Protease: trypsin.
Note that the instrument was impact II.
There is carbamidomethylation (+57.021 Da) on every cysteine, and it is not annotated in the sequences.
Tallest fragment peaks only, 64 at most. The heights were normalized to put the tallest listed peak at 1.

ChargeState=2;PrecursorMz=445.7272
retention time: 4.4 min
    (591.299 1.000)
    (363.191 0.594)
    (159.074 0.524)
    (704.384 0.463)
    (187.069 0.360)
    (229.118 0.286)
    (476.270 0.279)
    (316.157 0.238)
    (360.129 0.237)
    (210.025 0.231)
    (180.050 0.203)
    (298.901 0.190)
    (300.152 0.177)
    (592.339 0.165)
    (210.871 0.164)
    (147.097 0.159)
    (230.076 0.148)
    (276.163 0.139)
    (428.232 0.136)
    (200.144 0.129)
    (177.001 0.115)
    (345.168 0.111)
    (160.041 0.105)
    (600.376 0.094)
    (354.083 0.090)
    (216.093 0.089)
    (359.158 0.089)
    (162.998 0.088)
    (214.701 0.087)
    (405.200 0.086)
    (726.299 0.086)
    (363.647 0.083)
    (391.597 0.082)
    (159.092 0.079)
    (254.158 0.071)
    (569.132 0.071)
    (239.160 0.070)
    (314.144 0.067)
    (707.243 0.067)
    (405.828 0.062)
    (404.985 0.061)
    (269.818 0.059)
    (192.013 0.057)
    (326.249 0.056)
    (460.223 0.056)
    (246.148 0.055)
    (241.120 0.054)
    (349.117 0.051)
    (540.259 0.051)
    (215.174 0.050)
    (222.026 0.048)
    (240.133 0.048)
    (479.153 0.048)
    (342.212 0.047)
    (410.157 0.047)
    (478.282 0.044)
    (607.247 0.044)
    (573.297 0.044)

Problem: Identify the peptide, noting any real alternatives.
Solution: DAIDLSEK (prob. 90%)

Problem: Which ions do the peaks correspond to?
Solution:
y5 591.299
y3 363.191
a2 159.074
y6 704.384
b2 187.069
internal ID 229.118
y4 476.270
b3 300.152
y5-H2O 573.297

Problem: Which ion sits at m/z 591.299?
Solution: Peak at m/z 591.299, assigned y5: the last 5 residues (DLSEK), charge 1+.